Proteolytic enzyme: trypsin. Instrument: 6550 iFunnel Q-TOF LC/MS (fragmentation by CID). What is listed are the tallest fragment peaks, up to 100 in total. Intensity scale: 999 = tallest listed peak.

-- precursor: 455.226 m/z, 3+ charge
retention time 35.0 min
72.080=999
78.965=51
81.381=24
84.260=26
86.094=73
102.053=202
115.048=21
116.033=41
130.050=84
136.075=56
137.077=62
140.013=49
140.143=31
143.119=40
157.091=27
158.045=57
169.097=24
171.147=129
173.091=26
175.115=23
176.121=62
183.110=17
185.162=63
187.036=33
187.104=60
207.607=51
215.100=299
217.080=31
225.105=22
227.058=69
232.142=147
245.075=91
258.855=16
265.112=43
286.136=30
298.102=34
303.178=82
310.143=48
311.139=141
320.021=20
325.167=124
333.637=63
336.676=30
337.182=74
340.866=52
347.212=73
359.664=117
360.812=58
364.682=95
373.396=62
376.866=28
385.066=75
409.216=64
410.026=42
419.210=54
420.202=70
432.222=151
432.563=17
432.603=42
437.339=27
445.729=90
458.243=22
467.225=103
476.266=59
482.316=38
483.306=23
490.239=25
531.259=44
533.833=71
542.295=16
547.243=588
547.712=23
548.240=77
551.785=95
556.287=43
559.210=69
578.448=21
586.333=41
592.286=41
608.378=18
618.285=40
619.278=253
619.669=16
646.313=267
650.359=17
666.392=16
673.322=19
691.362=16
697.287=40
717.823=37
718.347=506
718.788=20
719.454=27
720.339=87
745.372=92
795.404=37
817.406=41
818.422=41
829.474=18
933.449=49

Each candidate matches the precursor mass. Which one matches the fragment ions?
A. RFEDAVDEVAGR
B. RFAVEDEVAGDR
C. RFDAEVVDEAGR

Chosen: C (RFDAEVVDEAGR). Match counts for b and y ions: 9 for A, 2 for B and 14 for C.

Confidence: almost certain
Fragment matches: Imm-V at 72.080 | y4-H2O++ at 207.607 | DE-CO internal at 217.080 | y2 at 232.142 | DE internal at 245.075 | y3 at 303.178 | b5++ at 310.143 | y7-NH3++ at 364.682 | b7++ at 409.216 | b3 at 419.210 | y4 at 432.222 | b4 at 490.239 | b9++ at 531.259 | y5 at 547.243 | b5 at 619.278 | y6 at 646.313 | b6 at 718.347 | y7 at 745.372 | b7 at 817.406